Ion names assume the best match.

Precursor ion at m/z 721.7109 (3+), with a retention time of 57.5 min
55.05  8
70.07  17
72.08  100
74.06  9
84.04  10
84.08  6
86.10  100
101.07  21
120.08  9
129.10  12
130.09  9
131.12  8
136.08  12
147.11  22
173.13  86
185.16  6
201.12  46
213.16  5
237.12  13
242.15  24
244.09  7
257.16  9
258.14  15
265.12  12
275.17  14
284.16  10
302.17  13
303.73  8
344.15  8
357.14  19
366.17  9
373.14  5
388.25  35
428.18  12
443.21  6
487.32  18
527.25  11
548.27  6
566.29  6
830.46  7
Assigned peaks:
  147.11 y1 +K
  74.06 y1^2+
  275.17 y2 +Q
  388.25 y3 +L
  487.32 y4 +V
  830.46 y7 +DEV
  201.12 b2 +TV
  302.17 b3 +T
  566.29 b5 +YT
  129.10 y1-H2O
  130.09 y1-NH3
  257.16 y2-H2O
  258.14 y2-NH3
  284.16 b3-H2O
  548.27 b5-H2O
  173.13 a2
  185.16 internal VL-CO
  213.16 internal VL
  237.12 internal TY-CO
  242.15 internal LQ
  244.09 internal QD
  265.12 internal TY
  344.15 internal DEV
  366.17 internal TYT
  373.14 internal QDE
  428.18 internal PSGDA
  443.21 internal DEVV
  527.25 internal PSGDAV
  70.07 P immonium
  72.08 V immonium
  84.04 E-H2O immonium
  84.08 K-NH3 immonium
  86.10 L/I immonium
  101.07 Q immonium
  136.08 Y immonium
Best match: TVTYTPSGDAVLQDEVVLQK (0.90)
Theoretical neutral mass: 2162.1107 Da; Bond coverage: 8 of 19; From protein: DNA-directed RNA polymerase subunit beta (rpoB, A0A3F3HHE0); Location: 335-354; Species: Fructobacillus tropaeoli; Observed mass: 2162.111 Da; Order not fixed by the main ion series: T1-V2, Y4-T5, P6-Q13, D14-V16

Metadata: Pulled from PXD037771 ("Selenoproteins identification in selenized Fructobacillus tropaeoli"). The sample material stems from Fructobacillus tropaeoli. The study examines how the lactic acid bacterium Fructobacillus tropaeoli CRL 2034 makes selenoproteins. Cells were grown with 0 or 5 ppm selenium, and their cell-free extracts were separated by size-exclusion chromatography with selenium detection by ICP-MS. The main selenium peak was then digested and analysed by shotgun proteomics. Recorded for this sample: strain: CRL 2034; material: cell-free extract; medium: MRSf; time: 24 h growth; extract: size-exclusion chromatography selenium peak fraction, trypsin digest. The peptides come from proteins digested with trypsin. Run on Q Exactive HF, fragmented with HCD.